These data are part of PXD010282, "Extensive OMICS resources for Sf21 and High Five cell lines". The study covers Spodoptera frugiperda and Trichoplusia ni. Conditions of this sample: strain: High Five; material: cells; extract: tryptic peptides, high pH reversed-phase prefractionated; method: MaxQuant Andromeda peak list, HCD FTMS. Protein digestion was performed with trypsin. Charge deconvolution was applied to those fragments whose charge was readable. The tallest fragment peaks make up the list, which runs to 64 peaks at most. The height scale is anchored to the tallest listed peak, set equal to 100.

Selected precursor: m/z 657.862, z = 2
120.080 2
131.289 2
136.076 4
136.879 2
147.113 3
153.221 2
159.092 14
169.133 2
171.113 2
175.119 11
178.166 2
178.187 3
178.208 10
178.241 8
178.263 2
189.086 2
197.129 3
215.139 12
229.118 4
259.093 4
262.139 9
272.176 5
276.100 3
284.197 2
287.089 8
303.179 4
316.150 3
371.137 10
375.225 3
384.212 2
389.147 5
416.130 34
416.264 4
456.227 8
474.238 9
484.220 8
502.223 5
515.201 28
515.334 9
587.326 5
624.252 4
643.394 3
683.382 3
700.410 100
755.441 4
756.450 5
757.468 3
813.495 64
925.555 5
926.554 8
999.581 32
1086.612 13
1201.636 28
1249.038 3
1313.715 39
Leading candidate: LN[Deamidated]SWLGQVLQR [very high]
Chemical formula: C59H95N17O17
Matched intensity: 58%
Bond coverage: 10 of 10
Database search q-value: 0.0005
Labelled peaks:
120.080 2 n/a
131.289 2 n/a
136.076 4 n/a
136.879 2 n/a
147.113 3 n/a
153.221 2 n/a
159.092 14 W immonium
169.133 2 n/a
171.113 2 int LG
175.119 11 y1
178.166 2 n/a
178.187 3 n/a
178.208 10 n/a
178.241 8 n/a
178.263 2 n/a
189.086 2 n/a
197.129 3 n/a
215.139 12 n/a
229.118 4 b2
259.093 4 n/a
262.139 9 n/a
272.176 5 n/a
276.100 3 n/a
284.197 2 n/a
287.089 8 n/a
303.179 4 y2
316.150 3 b3
371.137 10 int N[Deamidated]SW-H2O
375.225 3 n/a
384.212 2 n/a
389.147 5 int N[Deamidated]SW
416.130 34 n/a
416.264 4 y3
456.227 8 n/a
474.238 9 a4
484.220 8 b4-H2O
502.223 5 b4
515.201 28 n/a
515.334 9 y4
587.326 5 n/a
624.252 4 n/a
643.394 3 y5
683.382 3 y6-NH3
700.410 100 y6
755.441 4 n/a
756.450 5 n/a
757.468 3 n/a
813.495 64 y7
925.555 5 n/a
926.554 8 n/a
999.581 32 y8
1086.612 13 y9
1201.636 28 y10
1249.038 3 n/a
1313.715 39 n/a